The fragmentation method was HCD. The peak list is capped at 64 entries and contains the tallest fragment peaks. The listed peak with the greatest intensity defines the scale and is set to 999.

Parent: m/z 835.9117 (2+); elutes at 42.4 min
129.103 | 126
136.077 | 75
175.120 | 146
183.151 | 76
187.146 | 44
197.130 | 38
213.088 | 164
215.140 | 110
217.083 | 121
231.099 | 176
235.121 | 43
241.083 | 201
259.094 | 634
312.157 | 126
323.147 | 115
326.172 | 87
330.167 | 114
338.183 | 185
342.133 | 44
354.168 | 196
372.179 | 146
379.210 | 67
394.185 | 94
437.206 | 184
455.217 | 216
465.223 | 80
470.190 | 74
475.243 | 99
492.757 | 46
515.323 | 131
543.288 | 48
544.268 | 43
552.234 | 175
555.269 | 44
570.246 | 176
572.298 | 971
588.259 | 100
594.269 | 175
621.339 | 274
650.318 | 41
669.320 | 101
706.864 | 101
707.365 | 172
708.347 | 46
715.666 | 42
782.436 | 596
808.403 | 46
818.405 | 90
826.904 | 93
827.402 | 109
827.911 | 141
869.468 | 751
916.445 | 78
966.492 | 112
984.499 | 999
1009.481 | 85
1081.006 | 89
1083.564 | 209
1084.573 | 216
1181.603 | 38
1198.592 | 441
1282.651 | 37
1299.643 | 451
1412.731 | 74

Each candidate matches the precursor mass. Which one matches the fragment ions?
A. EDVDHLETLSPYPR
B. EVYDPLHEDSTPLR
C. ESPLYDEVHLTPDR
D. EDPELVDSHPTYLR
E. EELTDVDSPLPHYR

It's E: EELTDVDSPLPHYR.

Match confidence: 0.99
Matched peaks: 136.077 Y immonium, 175.120 y1, 187.146 internal-LT-28, 197.130 internal-LT-18, 215.140 internal-LT, 217.083 internal-TD, 231.099 a2, 235.121 internal-PH, 241.083 b2-18, 259.094 b2, 312.157 internal-LTD-18, 330.167 internal-LTD, 338.183 y2, 354.168 b3-18, 372.179 b3, 455.217 b4-18, 475.243 y3, 492.757 y8^2, 555.269 y4-17, 570.246 b5-18, 572.298 y4, 588.259 b5, 650.318 y11^2, 669.320 b6-18, 706.864 y12^2, 707.365 y12^2 iso1, 782.436 y6, 826.904 prec-18^2, 827.402 prec-17^2, 827.911 prec-17^2 iso1, 869.468 y7, 966.492 y8-18, 984.499 y8, 1083.564 y9, 1084.573 y9 iso1, 1198.592 y10, 1299.643 y11, 1412.731 y12